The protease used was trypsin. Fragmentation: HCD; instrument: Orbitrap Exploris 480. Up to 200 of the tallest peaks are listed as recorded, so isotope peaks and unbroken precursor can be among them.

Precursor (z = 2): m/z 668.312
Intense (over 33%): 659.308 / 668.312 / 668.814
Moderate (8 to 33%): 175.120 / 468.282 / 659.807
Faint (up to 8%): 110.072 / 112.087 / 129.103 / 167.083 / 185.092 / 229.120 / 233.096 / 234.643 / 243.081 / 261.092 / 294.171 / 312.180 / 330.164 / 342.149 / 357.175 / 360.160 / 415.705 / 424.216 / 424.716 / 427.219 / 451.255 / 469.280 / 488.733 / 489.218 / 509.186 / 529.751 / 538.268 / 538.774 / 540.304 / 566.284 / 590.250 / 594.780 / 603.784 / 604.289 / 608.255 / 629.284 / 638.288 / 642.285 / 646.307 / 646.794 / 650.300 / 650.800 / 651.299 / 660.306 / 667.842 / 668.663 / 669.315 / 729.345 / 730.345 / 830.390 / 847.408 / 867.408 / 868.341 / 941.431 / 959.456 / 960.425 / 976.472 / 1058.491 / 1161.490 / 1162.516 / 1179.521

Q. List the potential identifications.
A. EMVETYDHRR (prob. 0.99)

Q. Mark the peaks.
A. 110.072: imm H; 112.087: imm R-NH3; 175.120: y1+; 229.120: internal VE; 233.096: a2+; 243.081: b2-H2O+; 261.092: b2+; 330.164: internal VET; 342.149: b3-H2O+; 360.160: b3+; 415.705: y6-NH3++; 424.216: y6++; 424.716: y6++ iso1; 451.255: y3-NH3+; 468.282: y3+; 469.280: y3+ iso1; 488.733: y7++; 509.186: internal ETYD; 529.751: y8-NH3++; 538.268: y8++; 538.774: y8++ iso1; 566.284: y4-NH3+; 590.250: b5+; 594.780: y9-H2O++; 603.784: y9++; 604.289: y9++ iso1; 659.308: parent-H2O++; 659.807: parent-H2O++ iso1; 660.306: parent-H2O++ iso2; 668.312: parent++; 668.814: parent++ iso1; 669.315: parent++ iso2; 729.345: y5-NH3+; 730.345: y5-NH3+ iso1; 830.390: y6-NH3+; 847.408: y6+; 868.341: b7+; 976.472: y7+; 1058.491: y8-NH3+; 1161.490: b9+

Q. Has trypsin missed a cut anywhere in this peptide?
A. Missed cleavage count: 1; located after R9.

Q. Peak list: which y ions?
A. y1, y3, y6, y7, y8 and y9.

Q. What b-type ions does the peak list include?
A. b2, b3, b5, b7 and b9.